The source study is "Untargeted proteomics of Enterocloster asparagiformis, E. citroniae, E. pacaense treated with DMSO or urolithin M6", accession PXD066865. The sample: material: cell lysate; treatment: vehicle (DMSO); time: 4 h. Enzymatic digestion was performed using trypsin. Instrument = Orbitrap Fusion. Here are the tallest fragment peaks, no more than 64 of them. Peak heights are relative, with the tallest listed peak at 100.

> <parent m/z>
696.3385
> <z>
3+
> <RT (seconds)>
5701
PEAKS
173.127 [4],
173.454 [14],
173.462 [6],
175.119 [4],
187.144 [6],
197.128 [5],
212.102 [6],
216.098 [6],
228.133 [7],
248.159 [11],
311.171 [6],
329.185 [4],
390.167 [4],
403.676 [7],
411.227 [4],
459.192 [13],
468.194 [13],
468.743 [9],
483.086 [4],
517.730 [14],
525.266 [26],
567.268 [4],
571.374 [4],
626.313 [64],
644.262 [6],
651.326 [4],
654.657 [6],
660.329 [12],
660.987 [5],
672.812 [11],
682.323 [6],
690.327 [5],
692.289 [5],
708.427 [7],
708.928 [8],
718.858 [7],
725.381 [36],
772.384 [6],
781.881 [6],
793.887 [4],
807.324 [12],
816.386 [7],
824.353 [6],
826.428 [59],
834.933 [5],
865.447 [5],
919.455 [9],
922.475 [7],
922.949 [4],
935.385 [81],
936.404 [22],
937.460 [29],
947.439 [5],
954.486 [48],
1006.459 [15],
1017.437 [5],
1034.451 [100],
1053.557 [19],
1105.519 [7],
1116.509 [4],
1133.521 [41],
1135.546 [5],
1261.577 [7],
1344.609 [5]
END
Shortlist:
1) AGS(+27.99)DERYQVVQTVTGGYTK (tentative, 40%)
2) (+27.99)-AGSDERYQVVQTVTGGYTK (speculative, 25%)
These differ only in where the modification sits.
Neutral mass: 2085.994 Da
Labelled peaks for the first candidate:
216.10	a3
228.13	internal QV
248.16	y2
411.23	y3
459.19	b8-H2O²⁺
468.19	b8²⁺
468.74	y9-H2O²⁺
517.73	b9²⁺
525.27	y5
567.27	b10²⁺
626.31	y6
644.26	b6
672.81	b12-H2O²⁺
725.38	y7
781.88	b14²⁺
807.32	b7
826.43	y8
935.39	b8
937.46	y9-NH3
954.49	y9
1006.46	a9
1034.45	b9
1053.56	y10
1105.52	a10
1133.52	b10
1261.58	b11
1344.61	b12-H2O